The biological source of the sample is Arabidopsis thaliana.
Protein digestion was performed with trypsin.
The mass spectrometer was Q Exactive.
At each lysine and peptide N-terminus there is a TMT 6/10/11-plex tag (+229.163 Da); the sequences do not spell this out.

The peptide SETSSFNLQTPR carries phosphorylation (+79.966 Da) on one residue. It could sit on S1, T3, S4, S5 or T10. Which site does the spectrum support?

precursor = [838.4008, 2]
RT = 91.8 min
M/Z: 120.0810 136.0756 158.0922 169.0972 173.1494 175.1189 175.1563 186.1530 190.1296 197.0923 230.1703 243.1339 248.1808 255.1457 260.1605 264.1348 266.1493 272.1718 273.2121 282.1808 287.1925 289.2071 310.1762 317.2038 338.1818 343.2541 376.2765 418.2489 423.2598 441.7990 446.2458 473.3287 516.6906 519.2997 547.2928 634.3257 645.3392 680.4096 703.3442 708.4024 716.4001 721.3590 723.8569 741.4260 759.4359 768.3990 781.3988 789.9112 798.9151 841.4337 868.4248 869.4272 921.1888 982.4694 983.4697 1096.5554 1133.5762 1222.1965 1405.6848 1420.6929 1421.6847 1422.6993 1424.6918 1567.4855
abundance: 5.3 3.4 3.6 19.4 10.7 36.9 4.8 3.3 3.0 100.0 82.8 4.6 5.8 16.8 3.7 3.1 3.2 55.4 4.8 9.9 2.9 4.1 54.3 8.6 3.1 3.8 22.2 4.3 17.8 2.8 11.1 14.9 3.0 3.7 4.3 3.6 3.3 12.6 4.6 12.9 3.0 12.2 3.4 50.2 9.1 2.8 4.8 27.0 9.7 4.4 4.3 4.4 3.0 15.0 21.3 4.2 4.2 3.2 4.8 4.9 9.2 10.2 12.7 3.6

The site of modification is T10; the peptide is SETSSFNLQT[Phospho]PR. b5 at 721.3590, b6 at 868.4248 and b7 at 982.4694 will fit T10 but will not fit S5. T10 fits b5 at 721.3590, b6 at 868.4248 and b7 at 982.4694; the alternative, S4, fails to. Localization to T10 is in line with b3 at 547.2928, b5 at 721.3590 and b7 at 982.4694; localization to T3 is not.

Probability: 99%
Matched peaks:
tag ion: 230.17
y2: 272.17
y1: 175.12
y2-NH3: 255.15
b7: 982.47
b5: 721.36
b2: 446.25
b1: 317.20
immonium F: 120.08
b5-H2O: 703.34
b6 M+1: 869.43
b3: 547.29
a2: 418.25
b6: 868.42
a1: 289.21
a3: 519.30
b4: 634.33
y1-NH3: 158.09